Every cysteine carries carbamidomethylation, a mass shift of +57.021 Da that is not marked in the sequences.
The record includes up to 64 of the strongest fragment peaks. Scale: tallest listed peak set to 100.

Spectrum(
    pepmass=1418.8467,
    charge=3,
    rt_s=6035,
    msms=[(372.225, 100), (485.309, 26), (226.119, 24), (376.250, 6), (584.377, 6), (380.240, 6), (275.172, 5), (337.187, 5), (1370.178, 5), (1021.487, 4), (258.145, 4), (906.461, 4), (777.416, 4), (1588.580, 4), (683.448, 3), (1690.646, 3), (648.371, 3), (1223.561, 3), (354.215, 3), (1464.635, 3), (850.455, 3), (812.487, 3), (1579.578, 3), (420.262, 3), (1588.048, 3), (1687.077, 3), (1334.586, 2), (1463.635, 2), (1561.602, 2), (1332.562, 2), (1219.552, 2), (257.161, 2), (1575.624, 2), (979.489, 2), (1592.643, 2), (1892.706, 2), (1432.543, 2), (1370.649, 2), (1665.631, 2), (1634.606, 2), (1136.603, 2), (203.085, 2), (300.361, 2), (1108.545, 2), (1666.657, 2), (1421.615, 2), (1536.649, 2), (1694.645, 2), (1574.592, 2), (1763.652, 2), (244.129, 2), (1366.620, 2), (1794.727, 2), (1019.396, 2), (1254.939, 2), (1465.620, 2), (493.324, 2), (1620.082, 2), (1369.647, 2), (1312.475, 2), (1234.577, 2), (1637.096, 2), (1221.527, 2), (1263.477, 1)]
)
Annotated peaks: 275.172 (y2) | 372.225 (y3) | 485.309 (y4) | 584.377 (y5) | 683.448 (y6) | 812.487 (y7) | 1332.562 (y11) | 203.085 (b2) | 850.455 (b8) | 979.489 (b9) | 1108.545 (b10) | 1223.561 (b11) | 1634.606 (b14) | 1763.652 (b15) | 1892.706 (b16) | 257.161 (y2-H2O) | 258.145 (y2-NH3) | 354.215 (y3-H2O) | 1234.577 (y11-H3PO4) | 1464.635 (y13-H3PO4) | 1421.615 (b13-H3PO4) | 1536.649 (b14-H3PO4) | 1794.727 (b16-H3PO4) | 226.119 (internal PQ) | 420.262 (internal PPPK) | 648.371 (internal PPPKEV)
Best hit: MAPPPKEVEEDS(+79.97)EDEEMS(+79.97)EDEEDDS(+79.97)S(+79.97)GEEVVIPQK (prob. 95%)
Mods: phosphorylation on S12, phosphorylation on S18, phosphorylation on S25 and phosphorylation on S26 | Chemical formula: C160H252N38O85P4S2 | Monoisotopic mass: 4253.4957 Da | Source protein: Nucleolin (NCL, P19338) | Residues: 17-51 | Species: Homo sapiens | Residues the ladder does not order: M1-A2, P3-V8, S12-D14, M17-D24, S25-E28, Q34-K35

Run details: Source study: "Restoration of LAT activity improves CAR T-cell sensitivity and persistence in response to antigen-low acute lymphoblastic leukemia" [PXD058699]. The sample comes from Homo sapiens. Sample details: strain: Jurkat (CD22BBz CAR clone) co-incubated with NALM6; material: cells; time: 15 min co-incubation; extract: phosphopeptides (TiO2 and Fe-NTA enrichment); fraction: high pH fraction 6. For digestion, trypsin was used. MS instrument: Q Exactive HF-X | fragmentation: HCD.